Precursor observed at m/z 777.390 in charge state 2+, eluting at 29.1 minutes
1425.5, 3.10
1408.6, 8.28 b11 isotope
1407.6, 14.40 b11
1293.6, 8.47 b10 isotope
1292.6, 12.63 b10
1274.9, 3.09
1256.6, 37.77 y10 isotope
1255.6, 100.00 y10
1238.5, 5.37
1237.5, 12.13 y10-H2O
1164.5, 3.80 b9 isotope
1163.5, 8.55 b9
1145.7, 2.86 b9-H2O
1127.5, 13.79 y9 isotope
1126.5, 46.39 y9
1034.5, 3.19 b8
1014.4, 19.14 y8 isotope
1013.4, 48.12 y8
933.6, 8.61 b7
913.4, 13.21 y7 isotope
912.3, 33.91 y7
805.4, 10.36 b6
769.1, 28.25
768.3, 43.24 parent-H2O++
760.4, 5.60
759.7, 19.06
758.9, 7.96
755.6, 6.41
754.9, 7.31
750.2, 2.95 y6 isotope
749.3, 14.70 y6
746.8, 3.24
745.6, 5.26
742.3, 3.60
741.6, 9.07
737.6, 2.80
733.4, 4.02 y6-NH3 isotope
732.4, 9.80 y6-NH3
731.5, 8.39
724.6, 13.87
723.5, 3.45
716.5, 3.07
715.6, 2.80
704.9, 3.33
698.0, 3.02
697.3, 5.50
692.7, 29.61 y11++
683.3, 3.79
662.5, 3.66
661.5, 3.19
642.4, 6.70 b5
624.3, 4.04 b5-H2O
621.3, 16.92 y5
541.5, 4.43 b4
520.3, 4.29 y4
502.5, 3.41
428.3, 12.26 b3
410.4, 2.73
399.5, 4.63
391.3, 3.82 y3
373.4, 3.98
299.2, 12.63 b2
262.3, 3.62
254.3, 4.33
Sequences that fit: {"[Carbamidomethyl]-IKELTYQTEEDK": "85%"}
Elemental formula: C67H108N16O26; Bonds covered: 11 of 11; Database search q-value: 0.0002; Species: Mus musculus; Order not fixed by the main ion series: none

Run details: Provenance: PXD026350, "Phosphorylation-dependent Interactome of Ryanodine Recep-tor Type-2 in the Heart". Sample source (organism): Mus musculus. Recorded for this sample: material: heart ventricle lysate; treatment: no antibody (beads only). Protein digestion was performed with trypsin. Spectra were acquired by CID fragmentation; the instrument was LTQ Orbitrap Discovery. Fragment tolerance: 0.5 m/z.